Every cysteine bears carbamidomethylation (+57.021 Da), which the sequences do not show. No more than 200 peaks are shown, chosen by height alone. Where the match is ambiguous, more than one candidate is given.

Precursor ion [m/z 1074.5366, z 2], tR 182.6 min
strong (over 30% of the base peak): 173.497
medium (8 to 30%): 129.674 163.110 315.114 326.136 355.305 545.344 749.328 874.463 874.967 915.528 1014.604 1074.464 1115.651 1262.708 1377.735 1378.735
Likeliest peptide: EDVGPCLDFTVQELSALVR
Confidence: probable, 90%
Not ruled out: none found
Calculated monoisotopic mass: 2147.0569 Da | Precursor error: +0.8 ppm | Backbone bonds with an ion: 7 of 18 | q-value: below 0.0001 | Protein: Guanine nucleotide exchange factor for Rab-3A (Rab3il1, Q8VDV3) | Protein positions: 251-269 | Protein's organism: Mus musculus | Order not fixed by the main ion series: E1-G4, P5-L7, Q12-L14, S15-R19
Peak identities: 315.114: int(GPC), 326.136: b3-H2O, 545.344: y5, 874.463: y15^2, 874.967: y15^2 13C, 915.528: y8, 1014.604: y9, 1115.651: y10, 1262.708: y11, 1377.735: y12, 1378.735: y12 13C

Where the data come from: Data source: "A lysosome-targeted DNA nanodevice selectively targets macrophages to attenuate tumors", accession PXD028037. Species sampled: Mus musculus. The digesting enzyme was trypsin. These are HCD spectra acquired on Orbitrap Fusion Lumos.